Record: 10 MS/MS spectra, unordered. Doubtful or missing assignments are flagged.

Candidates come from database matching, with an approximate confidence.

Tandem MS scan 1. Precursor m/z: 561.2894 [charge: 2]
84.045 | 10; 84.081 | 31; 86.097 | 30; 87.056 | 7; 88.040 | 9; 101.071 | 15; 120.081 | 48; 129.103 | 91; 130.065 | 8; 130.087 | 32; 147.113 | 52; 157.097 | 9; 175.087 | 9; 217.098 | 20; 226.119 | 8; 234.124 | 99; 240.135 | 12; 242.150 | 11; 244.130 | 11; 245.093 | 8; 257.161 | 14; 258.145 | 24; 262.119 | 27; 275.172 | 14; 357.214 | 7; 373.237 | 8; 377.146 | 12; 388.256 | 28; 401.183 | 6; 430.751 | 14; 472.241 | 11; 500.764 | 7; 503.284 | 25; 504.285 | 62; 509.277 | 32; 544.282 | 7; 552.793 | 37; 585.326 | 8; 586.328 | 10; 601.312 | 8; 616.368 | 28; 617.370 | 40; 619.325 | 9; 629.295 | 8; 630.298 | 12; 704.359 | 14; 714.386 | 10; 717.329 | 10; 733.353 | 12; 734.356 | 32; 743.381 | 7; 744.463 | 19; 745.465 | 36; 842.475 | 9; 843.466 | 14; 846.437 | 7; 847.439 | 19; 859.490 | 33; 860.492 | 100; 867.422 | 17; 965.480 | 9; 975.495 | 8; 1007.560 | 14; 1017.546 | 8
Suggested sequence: NFDKLDLQK picked at isotope +1 (0.85)
Annotation: 84.045 is imm. Q-NH3; 84.081 is imm. K-NH3; 86.097 is imm. L/I; 87.056 is a1+; 88.040 is imm. D; 101.071 is imm. Q; 120.081 is imm. F; 129.103 is y1-H2O+; 130.087 is y1-NH3+; 147.113 is y1+; 234.124 is a2+; 245.093 is b2-NH3+; 257.161 is y2-H2O+; 258.145 is y2-NH3+; 262.119 is b2+; 275.172 is y2+; 357.214 is internal DKL; 377.146 is b3+; 388.256 is y3+; 472.241 is internal DKLD; 503.284 is y4+; 504.285 is internal FDKL; 616.368 is y5+; 617.370 is y5+ isotope; 733.353 is b6+; 734.356 is b6+ isotope; 744.463 is y6+; 745.465 is y6+ isotope; 846.437 is b7+; 847.439 is b7+ isotope; 859.490 is y7+; 860.492 is y7+ isotope

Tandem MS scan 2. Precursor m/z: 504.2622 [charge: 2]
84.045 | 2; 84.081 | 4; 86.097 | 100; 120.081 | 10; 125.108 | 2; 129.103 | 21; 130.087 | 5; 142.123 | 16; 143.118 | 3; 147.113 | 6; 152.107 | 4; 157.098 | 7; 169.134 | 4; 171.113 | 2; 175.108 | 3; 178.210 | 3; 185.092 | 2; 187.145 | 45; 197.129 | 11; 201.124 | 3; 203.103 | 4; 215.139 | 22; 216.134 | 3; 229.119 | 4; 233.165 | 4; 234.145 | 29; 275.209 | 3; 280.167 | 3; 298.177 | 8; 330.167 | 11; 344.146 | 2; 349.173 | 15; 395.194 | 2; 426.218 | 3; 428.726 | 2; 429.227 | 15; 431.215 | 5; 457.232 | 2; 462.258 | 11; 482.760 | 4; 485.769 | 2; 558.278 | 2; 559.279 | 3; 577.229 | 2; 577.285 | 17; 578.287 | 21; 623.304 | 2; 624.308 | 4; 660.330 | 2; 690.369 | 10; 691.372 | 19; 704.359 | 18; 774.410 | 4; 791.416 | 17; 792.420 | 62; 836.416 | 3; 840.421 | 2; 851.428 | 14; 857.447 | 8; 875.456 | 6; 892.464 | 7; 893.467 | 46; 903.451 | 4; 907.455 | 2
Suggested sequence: (ac)-KM(ox)LN(deam)LN(deam)SK (0.90)
Annotation: 84.081 is imm. K-NH3; 86.097 is imm. L/I; 129.103 is y1-H2O+; 130.087 is y1-NH3+; 143.118 is a1+; 147.113 is y1+; 171.113 is b1+; 216.134 is y2-H2O+; 234.145 is y2+; 344.146 is internal N(deam)LN(deam); 349.173 is y3+; 457.232 is internal LN(deam)LN(deam); 462.258 is y4+; 559.279 is y5-H2O+; 577.285 is y5+; 690.369 is y6+

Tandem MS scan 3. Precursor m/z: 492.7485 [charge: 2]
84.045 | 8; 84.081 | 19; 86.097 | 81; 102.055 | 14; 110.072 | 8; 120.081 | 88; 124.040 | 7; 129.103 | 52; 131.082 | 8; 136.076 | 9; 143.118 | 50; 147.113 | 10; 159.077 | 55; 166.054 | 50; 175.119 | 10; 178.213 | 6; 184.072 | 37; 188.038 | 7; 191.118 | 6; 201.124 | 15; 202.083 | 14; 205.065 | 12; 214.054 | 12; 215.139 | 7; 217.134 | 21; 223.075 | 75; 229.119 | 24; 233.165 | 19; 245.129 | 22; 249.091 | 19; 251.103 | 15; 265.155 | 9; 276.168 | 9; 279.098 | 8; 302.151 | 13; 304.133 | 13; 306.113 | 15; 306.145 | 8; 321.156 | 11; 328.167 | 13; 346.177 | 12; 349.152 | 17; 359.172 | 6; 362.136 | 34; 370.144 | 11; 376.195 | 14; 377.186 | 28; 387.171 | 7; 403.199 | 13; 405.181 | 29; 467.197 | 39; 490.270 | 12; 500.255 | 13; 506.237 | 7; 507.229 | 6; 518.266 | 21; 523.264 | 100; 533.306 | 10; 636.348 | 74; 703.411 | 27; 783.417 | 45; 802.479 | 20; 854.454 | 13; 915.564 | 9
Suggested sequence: (ac)-SAFIFNSR picked at isotope +1 (0.90)
Annotation: 86.097 is imm. L/I; 102.055 is a1+; 120.081 is imm. F; 175.119 is y1+; 349.152 is internal FNS; 359.172 is y3-NH3+; 376.195 is y3+; 506.237 is y4-NH3+; 523.264 is y4+; 636.348 is y5+; 783.417 is y6+; 854.454 is y7+

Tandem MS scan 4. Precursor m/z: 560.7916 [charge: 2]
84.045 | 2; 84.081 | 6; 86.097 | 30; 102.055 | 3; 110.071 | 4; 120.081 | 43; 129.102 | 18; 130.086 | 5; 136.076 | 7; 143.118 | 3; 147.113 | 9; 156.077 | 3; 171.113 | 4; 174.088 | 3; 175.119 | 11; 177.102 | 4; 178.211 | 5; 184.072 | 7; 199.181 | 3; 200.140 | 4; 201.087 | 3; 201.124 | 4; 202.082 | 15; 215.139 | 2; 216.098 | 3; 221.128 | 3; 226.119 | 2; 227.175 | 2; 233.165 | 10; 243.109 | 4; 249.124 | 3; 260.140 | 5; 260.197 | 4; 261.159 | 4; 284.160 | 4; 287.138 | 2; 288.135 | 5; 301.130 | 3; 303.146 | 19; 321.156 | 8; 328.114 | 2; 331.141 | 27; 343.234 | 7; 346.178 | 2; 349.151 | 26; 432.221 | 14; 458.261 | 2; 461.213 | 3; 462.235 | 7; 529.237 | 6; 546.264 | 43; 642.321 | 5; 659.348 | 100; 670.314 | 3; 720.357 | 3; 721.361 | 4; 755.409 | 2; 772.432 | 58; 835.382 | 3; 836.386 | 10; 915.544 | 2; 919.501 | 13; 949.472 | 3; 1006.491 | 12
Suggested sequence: (ac)-GTFIINGAER picked at isotope +1 (0.90)
Annotation: 84.045 is imm. E-H2O; 86.097 is imm. L/I; 102.055 is imm. E; 120.081 is imm. F; 175.119 is y1+; 199.181 is internal II-CO; 201.087 is b2+; 221.128 is internal TF-CO; 227.175 is internal II; 233.165 is internal FI-CO; 243.109 is internal NGA; 249.124 is internal TF; 261.159 is internal FI; 287.138 is y2-NH3+; 432.221 is y4+; 529.237 is y5-NH3+; 546.264 is y5+; 642.321 is y6-NH3+; 659.348 is y6+; 755.409 is y7-NH3+; 772.432 is y7+; 919.501 is y8+

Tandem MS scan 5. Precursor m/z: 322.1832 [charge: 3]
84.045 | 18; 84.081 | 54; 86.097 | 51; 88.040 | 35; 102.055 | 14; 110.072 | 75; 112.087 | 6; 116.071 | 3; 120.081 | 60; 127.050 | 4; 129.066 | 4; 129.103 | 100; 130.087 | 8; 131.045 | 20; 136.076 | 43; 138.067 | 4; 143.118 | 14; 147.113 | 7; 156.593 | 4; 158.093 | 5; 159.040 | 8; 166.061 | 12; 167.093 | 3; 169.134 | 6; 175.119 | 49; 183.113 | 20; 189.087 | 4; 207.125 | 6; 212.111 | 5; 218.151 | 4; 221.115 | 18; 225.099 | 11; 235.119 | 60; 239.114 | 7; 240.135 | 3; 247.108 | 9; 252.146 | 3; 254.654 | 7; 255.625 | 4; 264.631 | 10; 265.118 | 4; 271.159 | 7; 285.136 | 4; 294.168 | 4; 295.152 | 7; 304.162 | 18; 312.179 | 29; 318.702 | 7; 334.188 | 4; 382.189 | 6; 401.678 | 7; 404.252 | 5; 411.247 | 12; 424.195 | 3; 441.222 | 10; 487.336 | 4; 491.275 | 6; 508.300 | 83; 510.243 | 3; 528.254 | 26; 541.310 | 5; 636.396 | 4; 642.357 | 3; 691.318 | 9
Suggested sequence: (ac)-DGLKPVHR picked at isotope +1 (0.90)
Annotation: 84.081 is imm. K-NH3; 86.097 is imm. L/I; 88.040 is imm. D; 110.072 is imm. H; 112.087 is imm. R-NH3; 156.593 is y2++; 158.093 is y1-NH3+; 175.119 is y1+; 254.654 is y4++; 294.168 is y2-H2O+; 295.152 is y2-NH3+; 312.179 is y2+; 318.702 is y5++; 334.188 is internal PVH; 411.247 is y3+; 491.275 is y4-NH3+; 508.300 is y4+; 636.396 is y5+

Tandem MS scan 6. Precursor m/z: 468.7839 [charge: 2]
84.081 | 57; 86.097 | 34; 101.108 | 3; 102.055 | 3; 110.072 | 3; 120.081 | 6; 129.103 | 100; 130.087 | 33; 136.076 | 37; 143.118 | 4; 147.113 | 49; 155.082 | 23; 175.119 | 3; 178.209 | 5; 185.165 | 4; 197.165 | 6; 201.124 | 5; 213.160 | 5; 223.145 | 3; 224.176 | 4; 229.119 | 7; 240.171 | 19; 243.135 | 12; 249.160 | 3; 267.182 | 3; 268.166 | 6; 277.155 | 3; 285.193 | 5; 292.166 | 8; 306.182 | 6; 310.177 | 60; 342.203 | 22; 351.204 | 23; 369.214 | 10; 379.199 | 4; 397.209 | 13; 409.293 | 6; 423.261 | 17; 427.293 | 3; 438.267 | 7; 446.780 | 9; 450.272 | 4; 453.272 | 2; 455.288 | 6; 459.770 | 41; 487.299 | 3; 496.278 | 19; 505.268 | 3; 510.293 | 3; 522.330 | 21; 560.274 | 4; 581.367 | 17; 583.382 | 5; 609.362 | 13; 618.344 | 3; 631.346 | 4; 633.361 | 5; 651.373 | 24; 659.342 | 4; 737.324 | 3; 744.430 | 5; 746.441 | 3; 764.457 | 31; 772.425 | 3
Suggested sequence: no reliable match

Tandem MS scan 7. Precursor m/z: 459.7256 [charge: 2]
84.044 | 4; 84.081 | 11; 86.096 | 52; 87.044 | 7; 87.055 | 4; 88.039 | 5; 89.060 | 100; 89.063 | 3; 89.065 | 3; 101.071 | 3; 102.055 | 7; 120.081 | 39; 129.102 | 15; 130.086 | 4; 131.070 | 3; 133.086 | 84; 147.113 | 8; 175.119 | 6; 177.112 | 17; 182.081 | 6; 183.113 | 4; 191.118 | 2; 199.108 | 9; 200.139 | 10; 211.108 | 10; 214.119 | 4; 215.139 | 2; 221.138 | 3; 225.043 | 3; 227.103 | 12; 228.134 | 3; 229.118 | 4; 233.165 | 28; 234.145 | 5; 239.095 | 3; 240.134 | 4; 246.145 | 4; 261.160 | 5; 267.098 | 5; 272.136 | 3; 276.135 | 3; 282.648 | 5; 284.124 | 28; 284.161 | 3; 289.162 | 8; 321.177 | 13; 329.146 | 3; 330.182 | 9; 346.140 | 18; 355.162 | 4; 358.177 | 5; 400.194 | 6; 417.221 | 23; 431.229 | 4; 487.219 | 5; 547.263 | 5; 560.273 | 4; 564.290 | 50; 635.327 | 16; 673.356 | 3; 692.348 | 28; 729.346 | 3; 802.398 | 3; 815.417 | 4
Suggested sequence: PEQKN(deam)SSK (0.90)
Annotation: 84.044 is imm. E-H2O; 84.081 is imm. K-NH3; 101.071 is imm. Q; 102.055 is imm. E; 129.102 is y1-H2O+; 130.086 is y1-NH3+; 147.113 is y1+; 199.108 is a2+; 227.103 is b2+; 234.145 is y2+; 321.177 is y3+; 355.162 is b3+

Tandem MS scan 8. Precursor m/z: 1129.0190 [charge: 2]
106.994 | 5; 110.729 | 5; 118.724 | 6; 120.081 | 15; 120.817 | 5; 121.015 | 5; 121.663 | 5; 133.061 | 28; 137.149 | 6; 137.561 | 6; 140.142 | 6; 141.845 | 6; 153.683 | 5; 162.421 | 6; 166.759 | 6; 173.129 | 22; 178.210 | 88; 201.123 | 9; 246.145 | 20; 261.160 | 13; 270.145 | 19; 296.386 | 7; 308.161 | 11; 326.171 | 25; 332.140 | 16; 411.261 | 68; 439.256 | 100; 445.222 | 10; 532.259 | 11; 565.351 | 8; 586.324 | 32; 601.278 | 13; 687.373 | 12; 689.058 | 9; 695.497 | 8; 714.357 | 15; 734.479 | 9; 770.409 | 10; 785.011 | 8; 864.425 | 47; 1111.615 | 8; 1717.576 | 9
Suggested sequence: not identified

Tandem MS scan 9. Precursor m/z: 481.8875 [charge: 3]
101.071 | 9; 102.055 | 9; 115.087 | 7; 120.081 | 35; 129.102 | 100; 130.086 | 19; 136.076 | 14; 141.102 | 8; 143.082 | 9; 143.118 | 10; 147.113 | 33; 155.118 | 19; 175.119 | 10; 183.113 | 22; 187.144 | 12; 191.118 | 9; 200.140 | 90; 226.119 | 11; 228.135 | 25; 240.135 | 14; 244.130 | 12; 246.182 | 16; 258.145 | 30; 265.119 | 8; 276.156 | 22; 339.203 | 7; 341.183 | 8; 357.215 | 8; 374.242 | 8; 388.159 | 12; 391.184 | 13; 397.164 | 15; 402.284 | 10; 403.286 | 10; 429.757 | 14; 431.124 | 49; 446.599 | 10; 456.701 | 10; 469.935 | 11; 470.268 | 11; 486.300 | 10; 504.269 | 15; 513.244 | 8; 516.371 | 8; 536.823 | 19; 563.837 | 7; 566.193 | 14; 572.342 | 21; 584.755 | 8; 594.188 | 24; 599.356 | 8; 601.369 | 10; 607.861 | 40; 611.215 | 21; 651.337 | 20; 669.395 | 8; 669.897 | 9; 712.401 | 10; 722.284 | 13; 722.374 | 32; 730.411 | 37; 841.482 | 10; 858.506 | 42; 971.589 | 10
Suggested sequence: (ac)-NEIT(ph)NVFLN(deam)EK (0.99)
Annotation: 102.055 is imm. E; 120.081 is imm. F; 129.102 is y1-H2O+; 130.086 is y1-NH3+; 147.113 is y1+; 258.145 is y2-H2O+; 276.156 is y2+; 391.184 is y3+; 504.269 is y4+; 651.337 is y5+

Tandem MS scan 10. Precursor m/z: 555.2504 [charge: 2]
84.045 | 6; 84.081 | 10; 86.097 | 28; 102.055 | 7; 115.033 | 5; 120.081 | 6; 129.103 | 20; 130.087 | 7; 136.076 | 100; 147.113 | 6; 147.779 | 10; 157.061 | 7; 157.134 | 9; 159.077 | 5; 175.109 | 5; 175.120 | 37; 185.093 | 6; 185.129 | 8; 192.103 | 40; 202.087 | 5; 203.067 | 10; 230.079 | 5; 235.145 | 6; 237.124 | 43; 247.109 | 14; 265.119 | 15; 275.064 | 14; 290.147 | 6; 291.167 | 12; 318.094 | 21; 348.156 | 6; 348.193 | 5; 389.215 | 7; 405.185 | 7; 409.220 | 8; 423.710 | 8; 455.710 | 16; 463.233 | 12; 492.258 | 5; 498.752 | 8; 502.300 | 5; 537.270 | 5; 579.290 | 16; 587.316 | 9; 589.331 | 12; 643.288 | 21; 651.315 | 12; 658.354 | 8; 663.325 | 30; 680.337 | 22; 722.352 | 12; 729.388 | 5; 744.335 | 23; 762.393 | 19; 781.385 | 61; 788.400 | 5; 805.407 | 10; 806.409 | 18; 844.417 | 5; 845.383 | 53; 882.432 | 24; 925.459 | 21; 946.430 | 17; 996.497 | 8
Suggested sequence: YTTTSM(ox)SFR (0.99)
Annotation: 120.081 is imm. F; 136.076 is imm. Y; 175.120 is y1+; 237.124 is a2+; 247.109 is b2-H2O+; 265.119 is b2+; 348.156 is b3-H2O+; 409.220 is y3+; 492.258 is y4-CH4SO+; 579.290 is y5-CH4SO+; 643.288 is y5+; 680.337 is y6-CH4SO+; 744.335 is y6+; 781.385 is y7-CH4SO+; 845.383 is y7+; 882.432 is y8-CH4SO+; 946.430 is y8+

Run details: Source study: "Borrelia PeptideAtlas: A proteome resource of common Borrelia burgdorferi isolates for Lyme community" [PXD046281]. The sample was sourced from Borreliella burgdorferi. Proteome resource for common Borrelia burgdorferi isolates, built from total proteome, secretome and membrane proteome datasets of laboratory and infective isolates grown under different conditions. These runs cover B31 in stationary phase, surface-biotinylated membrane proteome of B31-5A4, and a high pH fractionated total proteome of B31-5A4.